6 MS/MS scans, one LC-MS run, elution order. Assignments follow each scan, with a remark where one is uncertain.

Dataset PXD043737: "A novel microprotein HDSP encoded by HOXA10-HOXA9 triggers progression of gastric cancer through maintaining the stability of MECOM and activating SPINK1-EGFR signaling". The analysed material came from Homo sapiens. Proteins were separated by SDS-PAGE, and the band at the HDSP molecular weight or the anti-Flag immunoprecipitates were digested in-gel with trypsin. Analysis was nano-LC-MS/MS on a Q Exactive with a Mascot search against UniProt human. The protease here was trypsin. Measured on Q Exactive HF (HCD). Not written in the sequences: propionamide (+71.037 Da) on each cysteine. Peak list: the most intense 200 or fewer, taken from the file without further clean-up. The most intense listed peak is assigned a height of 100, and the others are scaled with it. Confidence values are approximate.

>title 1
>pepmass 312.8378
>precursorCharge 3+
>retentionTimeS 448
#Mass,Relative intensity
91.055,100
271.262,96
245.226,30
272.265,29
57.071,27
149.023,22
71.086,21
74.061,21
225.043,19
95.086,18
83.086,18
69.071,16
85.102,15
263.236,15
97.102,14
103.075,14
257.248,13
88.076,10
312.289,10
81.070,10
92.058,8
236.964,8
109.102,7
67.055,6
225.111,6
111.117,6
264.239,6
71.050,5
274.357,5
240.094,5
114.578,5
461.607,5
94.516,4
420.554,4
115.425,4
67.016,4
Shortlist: no reliable match

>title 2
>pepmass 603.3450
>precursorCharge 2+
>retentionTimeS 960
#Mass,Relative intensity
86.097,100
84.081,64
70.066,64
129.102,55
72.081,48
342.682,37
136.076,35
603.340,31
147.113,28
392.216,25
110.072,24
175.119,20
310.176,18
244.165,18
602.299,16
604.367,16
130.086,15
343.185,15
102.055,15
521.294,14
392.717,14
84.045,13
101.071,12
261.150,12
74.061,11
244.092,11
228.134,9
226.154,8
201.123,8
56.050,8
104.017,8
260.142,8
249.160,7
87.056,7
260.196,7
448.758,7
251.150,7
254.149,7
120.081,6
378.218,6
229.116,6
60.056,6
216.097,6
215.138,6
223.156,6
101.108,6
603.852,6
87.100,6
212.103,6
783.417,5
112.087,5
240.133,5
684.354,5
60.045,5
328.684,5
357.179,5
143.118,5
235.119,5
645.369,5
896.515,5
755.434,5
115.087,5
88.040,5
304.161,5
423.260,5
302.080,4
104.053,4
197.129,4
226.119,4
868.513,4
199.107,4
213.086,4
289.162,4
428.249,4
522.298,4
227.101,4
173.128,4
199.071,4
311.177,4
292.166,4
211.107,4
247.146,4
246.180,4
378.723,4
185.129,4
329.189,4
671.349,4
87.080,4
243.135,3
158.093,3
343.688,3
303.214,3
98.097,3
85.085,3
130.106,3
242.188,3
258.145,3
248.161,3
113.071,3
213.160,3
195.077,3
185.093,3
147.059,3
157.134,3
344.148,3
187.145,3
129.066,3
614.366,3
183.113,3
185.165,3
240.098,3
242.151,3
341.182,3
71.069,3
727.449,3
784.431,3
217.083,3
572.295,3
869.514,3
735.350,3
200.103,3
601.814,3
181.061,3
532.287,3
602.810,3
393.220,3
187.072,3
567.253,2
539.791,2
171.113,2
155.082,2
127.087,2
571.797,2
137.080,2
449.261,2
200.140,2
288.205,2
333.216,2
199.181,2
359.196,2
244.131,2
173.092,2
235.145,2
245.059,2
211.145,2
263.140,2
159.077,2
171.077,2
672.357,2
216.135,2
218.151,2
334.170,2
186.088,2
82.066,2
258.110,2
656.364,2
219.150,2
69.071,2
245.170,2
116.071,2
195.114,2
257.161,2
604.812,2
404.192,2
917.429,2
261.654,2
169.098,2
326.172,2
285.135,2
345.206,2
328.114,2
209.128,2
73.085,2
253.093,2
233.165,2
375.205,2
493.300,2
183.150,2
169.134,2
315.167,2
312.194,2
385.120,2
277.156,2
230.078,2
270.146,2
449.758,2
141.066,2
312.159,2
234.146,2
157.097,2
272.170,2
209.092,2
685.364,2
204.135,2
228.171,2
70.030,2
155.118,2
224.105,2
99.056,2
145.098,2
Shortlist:
  RLNHYVLYK (50%)
Peak annotations:
m/z 72.081: imm V
m/z 73.085: imm V isotope
m/z 84.081: imm K-NH3
m/z 85.085: imm K-NH3 isotope
m/z 86.097: imm L/I
m/z 87.056: imm N
m/z 87.100: imm L/I isotope
m/z 101.108: imm K
m/z 110.072: imm H
m/z 112.087: imm R-NH3
m/z 129.102: y1-H2O
m/z 130.086: y1-NH3
m/z 130.106: y1-H2O isotope
m/z 136.076: imm Y
m/z 137.080: imm Y isotope
m/z 147.113: y1
m/z 261.150: b4 2+
m/z 261.654: b4 2+ isotope
m/z 292.166: y2-H2O
m/z 310.176: y2
m/z 311.177: y2 isotope
m/z 334.170: b5-NH3 2+
m/z 342.682: b5 2+
m/z 343.185: b5 2+ isotope
m/z 343.688: b5 2+ 2nd isotope
m/z 392.216: b6 2+
m/z 392.717: b6 2+ isotope
m/z 393.220: b6 2+ 2nd isotope
m/z 423.260: y3
m/z 448.758: b7 2+
m/z 449.261: b7 2+ isotope
m/z 449.758: b7 2+ 2nd isotope
m/z 493.300: a4
m/z 521.294: b4
m/z 522.298: b4 isotope
m/z 603.340: precursor 2+
m/z 656.364: a5
m/z 684.354: b5
m/z 685.364: b5 isotope
m/z 868.513: a7
m/z 869.514: a7 isotope
m/z 896.515: b7

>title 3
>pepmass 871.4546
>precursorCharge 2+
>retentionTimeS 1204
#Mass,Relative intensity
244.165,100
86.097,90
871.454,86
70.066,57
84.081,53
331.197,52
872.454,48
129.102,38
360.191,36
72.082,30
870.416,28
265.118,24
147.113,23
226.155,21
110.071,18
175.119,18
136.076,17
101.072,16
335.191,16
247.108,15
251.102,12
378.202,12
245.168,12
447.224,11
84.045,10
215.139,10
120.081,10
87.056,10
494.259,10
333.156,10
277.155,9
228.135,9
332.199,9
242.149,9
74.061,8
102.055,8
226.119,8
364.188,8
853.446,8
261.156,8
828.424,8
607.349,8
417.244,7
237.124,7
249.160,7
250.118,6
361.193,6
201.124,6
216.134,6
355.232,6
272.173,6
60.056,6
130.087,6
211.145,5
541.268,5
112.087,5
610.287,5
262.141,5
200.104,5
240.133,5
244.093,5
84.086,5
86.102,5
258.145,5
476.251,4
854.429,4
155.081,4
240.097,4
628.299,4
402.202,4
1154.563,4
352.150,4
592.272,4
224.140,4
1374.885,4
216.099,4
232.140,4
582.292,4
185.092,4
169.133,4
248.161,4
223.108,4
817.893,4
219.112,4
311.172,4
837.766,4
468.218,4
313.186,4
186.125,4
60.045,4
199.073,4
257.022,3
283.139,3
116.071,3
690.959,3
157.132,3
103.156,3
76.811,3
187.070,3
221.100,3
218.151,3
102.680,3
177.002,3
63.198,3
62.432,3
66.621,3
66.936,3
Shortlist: no reliable match

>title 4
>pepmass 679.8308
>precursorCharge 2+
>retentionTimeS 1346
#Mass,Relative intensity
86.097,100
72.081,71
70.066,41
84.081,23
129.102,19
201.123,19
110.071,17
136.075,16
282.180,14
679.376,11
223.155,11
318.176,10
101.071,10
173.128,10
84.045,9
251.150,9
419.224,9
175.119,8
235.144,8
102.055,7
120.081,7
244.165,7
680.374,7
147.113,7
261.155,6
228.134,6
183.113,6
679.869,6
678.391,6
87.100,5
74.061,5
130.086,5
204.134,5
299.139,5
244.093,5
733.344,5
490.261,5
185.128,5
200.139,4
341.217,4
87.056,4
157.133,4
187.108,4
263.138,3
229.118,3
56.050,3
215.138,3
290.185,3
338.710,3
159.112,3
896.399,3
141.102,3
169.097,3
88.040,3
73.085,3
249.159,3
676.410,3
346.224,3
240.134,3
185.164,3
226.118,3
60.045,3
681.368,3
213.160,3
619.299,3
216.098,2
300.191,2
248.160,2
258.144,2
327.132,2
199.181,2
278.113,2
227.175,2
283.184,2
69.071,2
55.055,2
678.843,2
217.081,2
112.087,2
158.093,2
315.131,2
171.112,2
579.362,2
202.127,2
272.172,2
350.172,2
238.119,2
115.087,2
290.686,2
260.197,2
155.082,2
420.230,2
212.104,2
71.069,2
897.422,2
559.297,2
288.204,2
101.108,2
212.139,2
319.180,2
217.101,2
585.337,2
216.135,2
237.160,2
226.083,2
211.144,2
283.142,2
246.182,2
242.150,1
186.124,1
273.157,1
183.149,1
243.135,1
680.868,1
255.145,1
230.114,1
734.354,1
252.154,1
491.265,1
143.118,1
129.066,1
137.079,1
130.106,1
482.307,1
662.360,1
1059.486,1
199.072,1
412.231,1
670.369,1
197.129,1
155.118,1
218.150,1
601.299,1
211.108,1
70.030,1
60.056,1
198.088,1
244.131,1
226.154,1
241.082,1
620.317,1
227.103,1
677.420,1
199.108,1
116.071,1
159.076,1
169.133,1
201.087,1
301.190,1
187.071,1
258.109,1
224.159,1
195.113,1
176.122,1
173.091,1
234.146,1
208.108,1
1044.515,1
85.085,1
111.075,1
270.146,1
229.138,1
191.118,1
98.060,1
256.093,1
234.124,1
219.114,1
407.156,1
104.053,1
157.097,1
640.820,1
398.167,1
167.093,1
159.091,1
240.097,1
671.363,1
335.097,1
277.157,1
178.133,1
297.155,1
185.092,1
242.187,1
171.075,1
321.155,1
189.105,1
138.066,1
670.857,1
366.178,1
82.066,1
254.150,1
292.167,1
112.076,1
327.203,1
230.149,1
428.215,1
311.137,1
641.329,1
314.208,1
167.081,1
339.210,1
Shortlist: none found

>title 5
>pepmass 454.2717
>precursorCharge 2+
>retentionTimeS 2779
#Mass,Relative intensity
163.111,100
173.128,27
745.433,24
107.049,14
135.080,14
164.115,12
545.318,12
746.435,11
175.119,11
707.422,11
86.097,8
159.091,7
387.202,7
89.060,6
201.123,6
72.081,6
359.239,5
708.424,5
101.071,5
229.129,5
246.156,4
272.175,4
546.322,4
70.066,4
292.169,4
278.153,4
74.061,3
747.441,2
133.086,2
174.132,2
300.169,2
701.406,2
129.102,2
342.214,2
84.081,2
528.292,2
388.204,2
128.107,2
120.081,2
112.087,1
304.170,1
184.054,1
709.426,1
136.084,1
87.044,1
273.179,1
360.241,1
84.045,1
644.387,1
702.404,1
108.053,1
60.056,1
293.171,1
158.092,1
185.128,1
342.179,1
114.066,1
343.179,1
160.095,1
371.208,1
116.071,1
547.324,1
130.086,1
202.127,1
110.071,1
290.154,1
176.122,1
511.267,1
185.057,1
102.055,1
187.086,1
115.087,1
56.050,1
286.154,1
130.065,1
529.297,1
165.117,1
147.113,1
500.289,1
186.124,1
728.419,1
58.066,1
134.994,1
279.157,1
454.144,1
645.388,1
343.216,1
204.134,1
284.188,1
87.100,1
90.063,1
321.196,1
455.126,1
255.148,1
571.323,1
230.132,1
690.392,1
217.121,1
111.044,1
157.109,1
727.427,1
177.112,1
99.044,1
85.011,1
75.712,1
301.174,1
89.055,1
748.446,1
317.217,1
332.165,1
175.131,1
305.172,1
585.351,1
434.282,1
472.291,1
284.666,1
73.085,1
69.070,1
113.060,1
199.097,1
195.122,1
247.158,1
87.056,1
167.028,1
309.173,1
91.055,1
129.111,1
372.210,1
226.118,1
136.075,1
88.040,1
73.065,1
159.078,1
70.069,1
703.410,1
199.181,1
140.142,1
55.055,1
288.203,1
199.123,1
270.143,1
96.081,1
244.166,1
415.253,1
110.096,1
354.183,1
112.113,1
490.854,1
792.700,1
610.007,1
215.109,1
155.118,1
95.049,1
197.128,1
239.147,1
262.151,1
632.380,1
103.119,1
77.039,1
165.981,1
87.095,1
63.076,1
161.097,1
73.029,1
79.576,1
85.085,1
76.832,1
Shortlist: unidentified

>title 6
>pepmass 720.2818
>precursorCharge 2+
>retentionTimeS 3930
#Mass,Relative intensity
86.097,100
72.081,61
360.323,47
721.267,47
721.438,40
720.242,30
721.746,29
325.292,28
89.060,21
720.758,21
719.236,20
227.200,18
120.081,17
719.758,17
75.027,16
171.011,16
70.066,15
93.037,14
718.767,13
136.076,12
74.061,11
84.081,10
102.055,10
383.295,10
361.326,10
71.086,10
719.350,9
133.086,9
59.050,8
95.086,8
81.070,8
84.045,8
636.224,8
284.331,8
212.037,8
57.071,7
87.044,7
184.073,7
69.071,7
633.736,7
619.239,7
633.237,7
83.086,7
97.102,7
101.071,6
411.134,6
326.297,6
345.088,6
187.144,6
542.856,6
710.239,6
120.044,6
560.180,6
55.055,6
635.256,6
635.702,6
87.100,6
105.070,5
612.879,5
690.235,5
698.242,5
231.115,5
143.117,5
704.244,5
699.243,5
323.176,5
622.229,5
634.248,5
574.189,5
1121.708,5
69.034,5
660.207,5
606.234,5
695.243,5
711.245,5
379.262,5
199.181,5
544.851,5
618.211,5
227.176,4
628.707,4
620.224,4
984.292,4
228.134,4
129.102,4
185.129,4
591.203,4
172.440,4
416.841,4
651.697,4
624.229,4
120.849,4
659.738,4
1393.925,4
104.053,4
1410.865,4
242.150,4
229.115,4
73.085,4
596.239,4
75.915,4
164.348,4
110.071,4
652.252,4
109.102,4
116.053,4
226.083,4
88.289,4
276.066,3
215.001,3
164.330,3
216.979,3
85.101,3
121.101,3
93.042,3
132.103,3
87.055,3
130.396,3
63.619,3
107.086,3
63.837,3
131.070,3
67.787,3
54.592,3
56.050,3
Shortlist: not identified